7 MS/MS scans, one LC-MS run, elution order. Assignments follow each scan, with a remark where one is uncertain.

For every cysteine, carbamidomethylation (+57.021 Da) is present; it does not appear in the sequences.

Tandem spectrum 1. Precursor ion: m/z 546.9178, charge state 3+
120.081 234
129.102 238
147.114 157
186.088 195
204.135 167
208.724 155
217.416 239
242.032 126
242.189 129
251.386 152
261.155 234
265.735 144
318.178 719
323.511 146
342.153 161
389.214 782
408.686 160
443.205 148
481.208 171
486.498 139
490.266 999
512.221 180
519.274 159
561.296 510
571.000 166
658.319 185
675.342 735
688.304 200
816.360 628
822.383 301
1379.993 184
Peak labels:
120.081  immonium F
129.102  y1-H2O+
147.114  y1+
186.088  internal GQ
204.135  y2+
261.155  y3+
318.178  y4+
342.153  b3+
389.214  y5+
408.686  b8++
443.205  b4+
490.266  y6+
512.221  b5-H2O+
561.296  y7+
658.319  y8-NH3+
675.342  y8+
688.304  b7+
816.360  b8+
822.383  y9+
Likeliest peptide: FGHTSTGQM[Oxidation]NATAGGGK selected as M+1
Probability: 99%
Intensity explained: 78%
From protein: Glycosyl hydrolase, family 2 (PBR_1220, D8DV20)
Residues the ladder does not order: F1-H3, S5-G7

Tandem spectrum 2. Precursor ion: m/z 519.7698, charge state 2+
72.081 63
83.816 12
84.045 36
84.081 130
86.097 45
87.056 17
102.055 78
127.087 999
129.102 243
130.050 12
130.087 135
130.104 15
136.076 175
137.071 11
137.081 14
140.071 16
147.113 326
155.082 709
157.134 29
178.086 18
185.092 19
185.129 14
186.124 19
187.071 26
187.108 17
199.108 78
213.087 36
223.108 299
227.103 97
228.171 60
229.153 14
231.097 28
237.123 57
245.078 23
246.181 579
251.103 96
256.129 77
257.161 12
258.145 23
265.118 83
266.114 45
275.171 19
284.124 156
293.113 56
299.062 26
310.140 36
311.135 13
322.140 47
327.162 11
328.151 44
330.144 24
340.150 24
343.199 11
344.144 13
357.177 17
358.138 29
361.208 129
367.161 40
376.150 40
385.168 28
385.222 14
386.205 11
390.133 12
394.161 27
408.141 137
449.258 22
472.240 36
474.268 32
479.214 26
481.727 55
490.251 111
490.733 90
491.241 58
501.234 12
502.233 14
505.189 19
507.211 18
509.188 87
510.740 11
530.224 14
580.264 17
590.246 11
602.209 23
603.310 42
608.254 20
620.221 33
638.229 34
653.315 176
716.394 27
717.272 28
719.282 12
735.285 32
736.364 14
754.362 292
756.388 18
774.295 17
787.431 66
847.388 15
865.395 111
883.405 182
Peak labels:
84.045  immonium E-H2O
84.081  immonium K-NH3
86.097  immonium L/I
102.055  immonium E
129.102  y1-H2O+
130.087  y1-NH3+
130.104  y1-H2O+ isotope
136.076  immonium Y
147.113  y1+
223.108  a2+
251.103  b2+
257.161  y2-H2O+
258.145  y2-NH3+
275.171  y2+
322.140  b3+
385.222  y3-H2O+
386.205  y3-NH3+
474.268  y4+
603.310  y5+
716.394  y6+
787.431  y7+
Likeliest peptide: SYAIEAQQK selected as M+1
Probability: 90%
Intensity explained: 25%
From protein: YngK protein (yngK, D8DY62)
Residues the ladder does not order: S1-Y2, A6-Q7

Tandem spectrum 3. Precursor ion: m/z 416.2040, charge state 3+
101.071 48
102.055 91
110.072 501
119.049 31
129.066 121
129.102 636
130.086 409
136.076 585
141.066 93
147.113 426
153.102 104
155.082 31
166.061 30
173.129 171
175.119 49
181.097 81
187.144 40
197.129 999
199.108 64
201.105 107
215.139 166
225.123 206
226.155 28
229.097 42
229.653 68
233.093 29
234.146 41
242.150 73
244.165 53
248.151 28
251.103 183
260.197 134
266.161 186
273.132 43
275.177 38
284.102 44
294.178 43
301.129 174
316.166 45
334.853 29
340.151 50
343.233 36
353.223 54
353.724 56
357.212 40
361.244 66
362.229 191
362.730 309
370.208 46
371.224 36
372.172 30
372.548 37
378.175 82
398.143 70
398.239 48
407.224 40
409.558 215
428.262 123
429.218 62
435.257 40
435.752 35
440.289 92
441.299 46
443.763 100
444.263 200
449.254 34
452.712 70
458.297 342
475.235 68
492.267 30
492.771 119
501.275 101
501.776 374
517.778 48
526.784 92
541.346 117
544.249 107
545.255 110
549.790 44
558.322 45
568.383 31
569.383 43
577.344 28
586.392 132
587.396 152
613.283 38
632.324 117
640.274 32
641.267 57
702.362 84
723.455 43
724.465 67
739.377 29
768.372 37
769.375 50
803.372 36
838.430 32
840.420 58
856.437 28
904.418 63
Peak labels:
110.072  immonium H
129.102  y1-H2O+
130.086  y1-NH3+
147.113  y1+
260.197  y2+
316.166  y5++
343.233  y3-CH4SO+
378.175  y10+++
452.712  y8++
739.377  y7-CH4SO+
803.372  y7+
840.420  y8-CH4SO+
904.418  y8+
Likeliest peptide: IPMTGDSHM[Oxidation]LK selected as M+1
Probability: 60%

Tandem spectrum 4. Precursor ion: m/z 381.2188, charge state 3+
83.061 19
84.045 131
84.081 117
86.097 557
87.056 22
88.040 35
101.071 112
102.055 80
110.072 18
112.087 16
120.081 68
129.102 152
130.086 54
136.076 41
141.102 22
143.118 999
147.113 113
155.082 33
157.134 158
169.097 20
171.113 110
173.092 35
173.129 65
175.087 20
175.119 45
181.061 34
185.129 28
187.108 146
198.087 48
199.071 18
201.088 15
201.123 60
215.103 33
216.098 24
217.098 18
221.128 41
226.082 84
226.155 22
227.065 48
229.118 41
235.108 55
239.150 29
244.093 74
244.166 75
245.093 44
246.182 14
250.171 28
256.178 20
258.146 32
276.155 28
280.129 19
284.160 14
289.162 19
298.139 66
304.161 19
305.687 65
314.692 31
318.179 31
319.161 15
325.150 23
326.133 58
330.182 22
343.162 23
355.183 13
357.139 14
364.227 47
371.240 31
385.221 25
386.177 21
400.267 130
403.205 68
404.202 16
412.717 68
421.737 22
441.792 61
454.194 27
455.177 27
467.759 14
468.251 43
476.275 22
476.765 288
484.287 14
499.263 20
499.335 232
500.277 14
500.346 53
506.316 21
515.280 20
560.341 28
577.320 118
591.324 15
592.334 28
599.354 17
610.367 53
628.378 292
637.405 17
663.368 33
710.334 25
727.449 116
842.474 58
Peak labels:
84.045  immonium E-H2O
84.081  immonium K-NH3
86.097  immonium L/I
88.040  immonium D
101.071  immonium Q
102.055  immonium E
112.087  immonium R-NH3
129.102  y1-H2O+
130.086  y1-NH3+
143.118  a2+
147.113  y1+
171.113  b2+
187.108  internal DV-CO
201.123  internal VE-CO
215.103  internal DV
216.098  internal QD-CO
226.155  y2-H2O+
229.118  internal VE
244.093  internal QD
244.166  y2+
250.171  y4++
256.178  internal VR
305.687  y5-H2O++
314.692  y5++
343.162  internal QDV
364.227  y6++
385.221  internal EVR
400.267  y3+
421.737  y7++
476.765  y8-H2O++
484.287  internal VEVR
499.335  y4+
610.367  y5-H2O+
628.378  y5+
727.449  y6+
842.474  y7+
Likeliest peptide: GIQDVEVRPK selected as M+1
Probability: 99%
Intensity explained: 66%
From protein: Multidrug resistance protein, AcrA/AcrE family (mtrC, D8DVS2)
Residues the ladder does not order: G1-I2

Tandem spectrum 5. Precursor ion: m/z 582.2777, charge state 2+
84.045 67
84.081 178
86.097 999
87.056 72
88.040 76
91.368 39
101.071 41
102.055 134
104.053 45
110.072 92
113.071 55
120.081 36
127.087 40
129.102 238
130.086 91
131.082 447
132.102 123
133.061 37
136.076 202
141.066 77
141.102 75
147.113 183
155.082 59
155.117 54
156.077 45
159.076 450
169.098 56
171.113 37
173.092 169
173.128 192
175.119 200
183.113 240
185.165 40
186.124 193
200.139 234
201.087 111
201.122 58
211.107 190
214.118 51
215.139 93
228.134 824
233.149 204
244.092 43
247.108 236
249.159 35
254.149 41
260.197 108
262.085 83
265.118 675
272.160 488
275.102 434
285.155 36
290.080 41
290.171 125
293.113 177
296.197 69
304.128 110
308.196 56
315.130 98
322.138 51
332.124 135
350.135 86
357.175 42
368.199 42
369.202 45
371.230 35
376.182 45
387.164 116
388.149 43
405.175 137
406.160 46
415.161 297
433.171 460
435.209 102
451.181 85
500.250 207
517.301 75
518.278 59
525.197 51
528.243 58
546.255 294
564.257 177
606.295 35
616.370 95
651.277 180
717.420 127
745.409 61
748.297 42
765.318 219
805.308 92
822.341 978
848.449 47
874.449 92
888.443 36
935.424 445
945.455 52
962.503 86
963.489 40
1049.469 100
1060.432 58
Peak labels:
84.045  immonium E-H2O
86.097  immonium L/I
87.056  immonium N
102.055  immonium E
104.053  immonium M
175.119  y1+
200.139  a2+
211.107  b2-NH3+
228.134  b2+
285.155  internal NIG
388.149  internal GNSE
651.277  y5+
748.297  y6-NH3+
765.318  y6+
805.308  y7-NH3+
822.341  y7+
935.424  y8+
1049.469  y9+
Likeliest peptide: LNIGNSEMER selected as M+1
Probability: 99%
Intensity explained: 32%
From protein: 4-diphosphocytidyl-2-C-methyl-D-erythritol kinase (ispE, D8DST5)
Residues the ladder does not order: S6-E9

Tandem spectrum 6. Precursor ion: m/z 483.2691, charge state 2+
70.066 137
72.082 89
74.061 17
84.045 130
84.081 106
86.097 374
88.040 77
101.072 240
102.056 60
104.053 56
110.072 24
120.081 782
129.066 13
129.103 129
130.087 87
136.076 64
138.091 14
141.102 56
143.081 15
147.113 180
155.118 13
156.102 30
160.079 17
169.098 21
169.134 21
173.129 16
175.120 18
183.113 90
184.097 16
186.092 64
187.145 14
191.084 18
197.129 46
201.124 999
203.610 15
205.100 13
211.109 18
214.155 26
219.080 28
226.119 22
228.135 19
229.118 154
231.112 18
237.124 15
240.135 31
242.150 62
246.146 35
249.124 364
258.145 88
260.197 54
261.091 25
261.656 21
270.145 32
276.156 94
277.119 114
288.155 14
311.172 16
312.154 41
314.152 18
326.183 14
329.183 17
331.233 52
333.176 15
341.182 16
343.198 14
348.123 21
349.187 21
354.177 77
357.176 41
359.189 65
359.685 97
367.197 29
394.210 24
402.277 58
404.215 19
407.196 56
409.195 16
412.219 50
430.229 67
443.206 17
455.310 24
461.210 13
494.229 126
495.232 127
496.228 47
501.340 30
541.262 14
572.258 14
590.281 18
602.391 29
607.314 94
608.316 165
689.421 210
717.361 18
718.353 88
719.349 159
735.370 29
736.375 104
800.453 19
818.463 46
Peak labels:
72.082  immonium V
74.061  immonium T
84.045  immonium E-H2O
84.081  immonium K-NH3
86.097  immonium L/I
102.056  immonium E
120.081  immonium F
129.103  y1-H2O+
130.087  y1-NH3+
147.113  y1+
242.150  internal VAA
249.124  a2+
260.197  y2+
270.145  internal STV-H2O
277.119  b2+
288.155  internal STV
331.233  y3+
343.198  internal TVAA
501.340  y5+
602.391  y6+
689.421  y7+
800.453  y8-H2O+
818.463  y8+
Likeliest peptide: FESTVAAIK
Probability: 98%
Intensity explained: 40%
From protein: DNA-binding protein, HU family (PBR_2891, D8DT29)
Residues the ladder does not order: V5-A6

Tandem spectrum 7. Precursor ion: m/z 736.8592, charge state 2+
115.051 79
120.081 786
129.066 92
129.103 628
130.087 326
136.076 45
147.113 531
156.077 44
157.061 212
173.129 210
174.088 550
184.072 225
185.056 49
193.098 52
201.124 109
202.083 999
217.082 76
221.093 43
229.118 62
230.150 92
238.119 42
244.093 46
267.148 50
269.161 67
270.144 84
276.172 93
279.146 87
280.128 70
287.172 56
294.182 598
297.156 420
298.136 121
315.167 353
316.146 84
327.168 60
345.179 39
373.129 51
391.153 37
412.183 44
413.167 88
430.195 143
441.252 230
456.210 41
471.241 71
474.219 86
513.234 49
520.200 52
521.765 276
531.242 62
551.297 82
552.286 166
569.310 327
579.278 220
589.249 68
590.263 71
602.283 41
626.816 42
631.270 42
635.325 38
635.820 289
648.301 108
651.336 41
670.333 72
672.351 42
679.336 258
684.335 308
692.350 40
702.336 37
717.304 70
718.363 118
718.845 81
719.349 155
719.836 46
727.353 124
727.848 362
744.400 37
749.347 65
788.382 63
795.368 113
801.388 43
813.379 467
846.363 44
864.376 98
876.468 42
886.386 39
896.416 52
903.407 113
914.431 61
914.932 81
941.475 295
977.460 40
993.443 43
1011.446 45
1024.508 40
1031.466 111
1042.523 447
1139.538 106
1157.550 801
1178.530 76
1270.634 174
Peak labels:
120.081  immonium F
129.103  y1-H2O+
130.087  y1-NH3+
147.113  y1+
173.129  internal SI-CO
174.088  a2+
184.072  b2-H2O+
185.056  b2-NH3+
201.124  internal SI
202.083  b2+
217.082  internal DT
229.118  internal ID
230.150  internal TK
244.093  internal DQ
276.172  y2-H2O+
287.172  a3+
294.182  y2+
297.156  b3-H2O+
315.167  b3+
327.168  internal DTK-H2O
345.179  internal DTK
412.183  b4-H2O+
413.167  b4-NH3+
430.195  b4+
441.252  y3+
471.241  y7++
474.219  internal DTKE
513.234  b5-H2O+
521.765  y8++
531.242  b5+
551.297  y4-H2O+
552.286  y4-NH3+
569.310  y4+
579.278  y9++
626.816  y10-H2O++
635.820  y10++
670.333  y11-H2O++
679.336  y11++
684.335  y5+
727.353  precursor-H2O++
727.848  precursor-NH3++
788.382  b7+
795.368  y6-H2O+
813.379  y6+
886.386  b8-NH3+
903.407  b8+
941.475  y7+
1024.508  y8-H2O+
1031.466  b9+
1042.523  y8+
1139.538  y9-H2O+
1157.550  y9+
1178.530  b10+
1270.634  y10+
Likeliest peptide: NSIDTKEDQFFK selected as M+1
Probability: 99%
Intensity explained: 81%
From protein: LPS-assembly protein LptD central domain-containing protein (PBR_1820, D8DUR9)
Residues the ladder does not order: none

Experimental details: Sampled organism(s): Segatella baroniae B14. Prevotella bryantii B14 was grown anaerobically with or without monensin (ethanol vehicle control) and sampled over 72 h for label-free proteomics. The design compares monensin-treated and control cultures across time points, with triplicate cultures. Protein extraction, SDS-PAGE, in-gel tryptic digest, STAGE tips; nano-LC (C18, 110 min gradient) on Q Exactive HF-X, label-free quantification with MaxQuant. Conditions of this sample: strain: B14; material: cells; medium: M2-B. The proteins underwent trypsin digestion. The experiment used HCD for fragmentation.